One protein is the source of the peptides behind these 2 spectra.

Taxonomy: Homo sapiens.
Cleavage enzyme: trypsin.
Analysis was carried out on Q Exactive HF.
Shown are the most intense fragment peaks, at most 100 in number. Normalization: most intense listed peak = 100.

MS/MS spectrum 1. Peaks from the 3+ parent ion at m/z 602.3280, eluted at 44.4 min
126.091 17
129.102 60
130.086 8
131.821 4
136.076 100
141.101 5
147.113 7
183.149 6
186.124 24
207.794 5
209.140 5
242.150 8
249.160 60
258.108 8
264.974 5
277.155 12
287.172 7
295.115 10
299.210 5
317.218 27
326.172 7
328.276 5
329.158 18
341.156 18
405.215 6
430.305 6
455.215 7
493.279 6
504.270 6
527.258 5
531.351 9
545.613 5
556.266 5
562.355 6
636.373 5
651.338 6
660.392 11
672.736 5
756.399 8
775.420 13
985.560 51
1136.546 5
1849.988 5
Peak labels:
126.091 → imm K(ac)-NH3
129.102 → y1-H2O+
130.086 → y1-NH3+
136.076 → imm Y
147.113 → y1+
186.124 → internal-GK
242.150 → internal-LQ
249.160 → a2+
258.108 → internal-QE
277.155 → b2+
287.172 → internal-TGK
299.210 → y2-H2O+
317.218 → y2+
326.172 → internal-PLD
405.215 → b3+
430.305 → y3+
455.215 → internal-PLDE
493.279 → y8++
531.351 → y4+
556.266 → internal-PLDET
636.373 → y11++
660.392 → y5+
756.399 → y13-NH3++
775.420 → y6+
985.560 → y8+
Leading candidate: YLQETGKPLDETLK[Acetyl]K, 0.99

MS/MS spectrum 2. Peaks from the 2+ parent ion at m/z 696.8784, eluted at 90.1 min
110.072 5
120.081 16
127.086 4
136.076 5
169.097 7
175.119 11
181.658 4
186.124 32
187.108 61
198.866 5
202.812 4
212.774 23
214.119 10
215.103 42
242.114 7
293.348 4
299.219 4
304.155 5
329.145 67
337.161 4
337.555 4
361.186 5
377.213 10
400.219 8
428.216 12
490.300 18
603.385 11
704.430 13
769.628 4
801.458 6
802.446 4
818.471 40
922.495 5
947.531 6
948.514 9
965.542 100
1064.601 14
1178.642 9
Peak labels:
120.081 → imm F
175.119 → y1+
186.124 → internal-VN-CO
187.108 → a2+
214.119 → internal-VN
215.103 → b2+
329.145 → b3+
361.186 → internal-NVF
377.213 → y3+
400.219 → a4+
428.216 → b4+
490.300 → y4+
603.385 → y5+
704.430 → y6+
801.458 → y7-NH3+
818.471 → y7+
947.531 → y8-H2O+
948.514 → y8-NH3+
965.542 → y8+
1064.601 → y9+
1178.642 → y10+
Leading candidate: DVNVFNTILTTR, 0.99

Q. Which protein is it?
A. Annexin A1 (ANXA1, P04083).

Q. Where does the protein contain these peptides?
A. YLQETGKPLDETLKK (84-98), DVNVFNTILTTR (217-228).

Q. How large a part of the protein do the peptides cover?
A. A total of 27 of 346 residues (8%).